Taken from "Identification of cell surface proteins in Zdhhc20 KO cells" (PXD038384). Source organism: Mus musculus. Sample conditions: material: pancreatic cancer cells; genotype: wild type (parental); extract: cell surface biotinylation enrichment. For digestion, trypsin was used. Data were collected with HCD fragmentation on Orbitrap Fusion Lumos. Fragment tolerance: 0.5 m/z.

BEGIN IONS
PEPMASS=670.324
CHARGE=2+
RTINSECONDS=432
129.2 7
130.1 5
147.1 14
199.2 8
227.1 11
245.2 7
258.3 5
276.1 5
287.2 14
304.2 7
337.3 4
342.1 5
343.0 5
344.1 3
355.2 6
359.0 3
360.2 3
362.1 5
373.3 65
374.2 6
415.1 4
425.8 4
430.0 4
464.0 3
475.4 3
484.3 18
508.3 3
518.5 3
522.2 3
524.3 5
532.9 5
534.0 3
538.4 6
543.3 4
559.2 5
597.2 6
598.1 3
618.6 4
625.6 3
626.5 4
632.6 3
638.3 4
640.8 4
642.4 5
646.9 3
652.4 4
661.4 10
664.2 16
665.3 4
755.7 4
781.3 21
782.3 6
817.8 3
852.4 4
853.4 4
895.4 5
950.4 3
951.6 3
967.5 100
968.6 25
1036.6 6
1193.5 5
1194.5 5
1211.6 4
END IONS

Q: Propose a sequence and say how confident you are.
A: FRPHQDADPEK
Estimated confidence: 99%

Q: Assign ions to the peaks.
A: 147.1: y1 | 276.1: y2 | 304.2: b2 | 538.4: b4 | 781.3: b6 | 852.4: b7 | 967.5: b8 | 484.3: b8++ | 1193.5: b10 | 129.2: y1-H2O | 258.3: y2-H2O | 355.2: y3-H2O | 287.2: b2-NH3 | 373.3: y3 or a3 | 661.4: precursor-H2O++ | 782.3: b6 M+1 | 968.6: b8 M+1

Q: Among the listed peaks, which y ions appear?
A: y1 and y2.

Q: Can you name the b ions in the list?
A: b2, b4, b6, b7, b8 and b10.

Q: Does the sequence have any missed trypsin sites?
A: None.